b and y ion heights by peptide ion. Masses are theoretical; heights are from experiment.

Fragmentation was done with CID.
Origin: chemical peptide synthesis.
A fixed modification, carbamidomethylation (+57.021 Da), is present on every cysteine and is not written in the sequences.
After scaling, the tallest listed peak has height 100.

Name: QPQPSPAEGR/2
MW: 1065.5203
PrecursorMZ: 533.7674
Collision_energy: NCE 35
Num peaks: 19
175.119 2 y1
226.119 2 b2
232.140 42 y2
265.140 3 y5^2+
308.656 2 y6^2+
354.177 3 b3
357.182 10 y7^2+
361.183 12 y3
421.212 20 y8^2+
432.220 4 y4
451.230 2 b4
469.738 4 y9^2+
529.273 26 y5
616.305 7 y6
635.315 2 b6
706.352 2 b7
713.358 100 y7
835.394 3 b8
841.416 4 y8

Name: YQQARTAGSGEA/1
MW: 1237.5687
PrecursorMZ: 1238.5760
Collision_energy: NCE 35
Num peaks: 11
420.188 3 b3
491.225 4 b4
647.326 21 b5
748.374 10 b6
819.411 15 b7
876.432 6 b8
947.454 9 y10
963.464 5 b9
1020.486 11 b10
1075.513 2 y11
1149.528 100 b11

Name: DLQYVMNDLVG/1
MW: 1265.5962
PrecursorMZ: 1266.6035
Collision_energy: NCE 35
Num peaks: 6
619.309 2 b5
750.349 3 b6
864.392 2 b7
979.419 5 b8
1092.503 34 b9
1191.571 100 b10

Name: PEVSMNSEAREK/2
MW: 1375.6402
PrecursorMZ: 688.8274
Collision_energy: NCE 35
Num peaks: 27
227.103 33 b2
276.155 2 y2
326.171 22 b3
413.203 7 b4
417.209 2 y7^2+
432.257 10 y3
482.729 4 y8^2+
503.294 32 y4
526.245 17 y9^2+
544.244 5 b5
551.253 7 b10^2+
575.780 100 y10^2+
615.775 22 b11^2+
632.336 13 y5
640.301 30 y11^2+
658.286 12 b6
719.368 29 y6
745.319 2 b7
833.411 55 y7
874.361 5 b8
945.398 2 b9
964.452 32 y8
1051.484 82 y9
1101.499 11 b10
1150.552 43 y10
1230.542 10 b11
1279.595 5 y11

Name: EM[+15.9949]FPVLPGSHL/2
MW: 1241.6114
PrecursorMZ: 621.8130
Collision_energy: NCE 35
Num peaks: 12
277.085 6 b2
410.240 10 y8^2+
413.214 3 y4
424.154 7 b3
483.774 7 y9^2+
510.267 100 y5
556.266 13 b10^2+
557.292 8 y10^2+
722.420 2 y7
733.359 13 b6
819.472 29 y8
966.541 11 y9